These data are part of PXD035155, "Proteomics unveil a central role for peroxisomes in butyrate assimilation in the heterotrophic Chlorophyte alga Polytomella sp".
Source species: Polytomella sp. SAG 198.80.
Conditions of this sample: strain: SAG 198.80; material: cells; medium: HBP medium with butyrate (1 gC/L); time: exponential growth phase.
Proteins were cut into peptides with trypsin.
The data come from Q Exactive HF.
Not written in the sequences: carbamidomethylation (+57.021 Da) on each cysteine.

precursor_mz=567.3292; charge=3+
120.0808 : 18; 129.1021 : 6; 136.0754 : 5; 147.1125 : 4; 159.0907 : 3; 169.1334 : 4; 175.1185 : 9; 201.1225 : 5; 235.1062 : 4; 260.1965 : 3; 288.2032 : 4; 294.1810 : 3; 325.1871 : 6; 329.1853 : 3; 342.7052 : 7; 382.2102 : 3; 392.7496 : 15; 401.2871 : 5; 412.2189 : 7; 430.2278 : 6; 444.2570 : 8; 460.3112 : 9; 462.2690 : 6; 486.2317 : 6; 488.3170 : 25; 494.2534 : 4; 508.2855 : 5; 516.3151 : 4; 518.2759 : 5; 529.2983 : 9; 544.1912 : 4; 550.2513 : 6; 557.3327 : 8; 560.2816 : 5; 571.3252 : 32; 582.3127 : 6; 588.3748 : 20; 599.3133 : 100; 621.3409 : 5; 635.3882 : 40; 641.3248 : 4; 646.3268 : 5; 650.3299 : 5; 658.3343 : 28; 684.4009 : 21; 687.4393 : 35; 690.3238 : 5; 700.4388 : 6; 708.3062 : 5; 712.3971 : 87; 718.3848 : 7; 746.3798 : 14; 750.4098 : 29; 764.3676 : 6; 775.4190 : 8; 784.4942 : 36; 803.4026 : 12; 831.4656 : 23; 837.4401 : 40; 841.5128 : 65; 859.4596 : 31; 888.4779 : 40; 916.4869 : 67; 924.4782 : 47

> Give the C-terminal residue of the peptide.
Lysine, i.e. K.

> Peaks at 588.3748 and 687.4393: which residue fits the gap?
Here the gap is 99.0645, a match for valine (V) with its residue mass of 99.0684.

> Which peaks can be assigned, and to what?
147.1125 y1 +K | 260.1965 y2 +L | 460.3112 y4 +SI | 588.3748 y5 +Q | 687.4393 y6 +V | 784.4942 y7 +P | 392.7496 y7++ | 841.5128 y8 +G | 599.3133 b5 | 712.3971 b6 +I | 859.4596 b7 +F | 916.4869 b8 +G | 129.1021 y1-H2O | 684.4009 a6 | 831.4656 a7 | 201.1225 internal SI | 325.1871 internal PVQ | 382.2102 internal GPVQ | 412.2189 internal PVQS | 486.2317 internal AREE | 120.0808 imm(F)

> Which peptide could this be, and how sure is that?
IAREEIFGPVQSILK - confident

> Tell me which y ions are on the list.
y1, y2, y4, y5, y6, y7 and y8.

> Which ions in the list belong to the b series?
b5, b6, b7 and b8.